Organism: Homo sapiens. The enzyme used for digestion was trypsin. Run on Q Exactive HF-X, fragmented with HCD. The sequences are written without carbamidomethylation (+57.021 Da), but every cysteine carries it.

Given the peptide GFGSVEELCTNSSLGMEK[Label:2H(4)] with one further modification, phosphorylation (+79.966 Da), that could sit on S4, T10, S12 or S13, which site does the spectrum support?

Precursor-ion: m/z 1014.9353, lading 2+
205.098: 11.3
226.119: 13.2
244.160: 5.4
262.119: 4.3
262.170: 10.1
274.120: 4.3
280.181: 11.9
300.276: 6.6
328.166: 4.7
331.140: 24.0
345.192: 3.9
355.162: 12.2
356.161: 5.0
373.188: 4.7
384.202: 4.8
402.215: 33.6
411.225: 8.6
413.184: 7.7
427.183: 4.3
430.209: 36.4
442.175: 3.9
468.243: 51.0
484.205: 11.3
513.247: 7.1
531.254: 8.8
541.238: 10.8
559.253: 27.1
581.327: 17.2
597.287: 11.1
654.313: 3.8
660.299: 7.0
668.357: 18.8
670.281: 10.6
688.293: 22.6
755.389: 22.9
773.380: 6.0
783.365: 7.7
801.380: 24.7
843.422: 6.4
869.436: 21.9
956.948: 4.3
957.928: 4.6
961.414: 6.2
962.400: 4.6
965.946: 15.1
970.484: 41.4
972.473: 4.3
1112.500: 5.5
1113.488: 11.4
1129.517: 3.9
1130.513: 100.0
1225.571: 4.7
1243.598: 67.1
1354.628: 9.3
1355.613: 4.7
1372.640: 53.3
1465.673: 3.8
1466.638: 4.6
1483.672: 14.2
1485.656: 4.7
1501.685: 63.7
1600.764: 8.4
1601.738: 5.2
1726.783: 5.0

On the basis of y10 at 1130.513, y11 at 1243.598 and y13 at 1501.685, the site that fits is S4, not T10. Fits S4, not S12: y10 at 1130.513, y11 at 1243.598 and y13 at 1501.685. The signal assigned to y10 at 1130.513, y11 at 1243.598 and y13 at 1501.685 is compatible with S4 and not with S13. The site of modification is S4; the peptide is GFGS[Phospho]VEELCTNSSLGMEK[Label:2H(4)].

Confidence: 99%
Identified fragments: 205.098: b2; 262.119: b3; 262.170: y2-18; 280.181: y2; 331.140: b4-98; 411.225: y3; 430.209: b5-98; 468.243: y4; 559.253: b6-98; 581.327: y5; 668.357: y6; 688.293: b7-98; 755.389: y7; 801.380: b8-98; 869.436: y8; 961.414: b9-98; 965.946: prec-98^2+; 970.484: y9; 1112.500: y10-18; 1113.488: y10-17; 1130.513: y10; 1243.598: y11; 1354.628: y12-18; 1355.613: y12-17; 1372.640: y12; 1483.672: y13-18; 1501.685: y13; 1600.764: y14; 1726.783: y16-98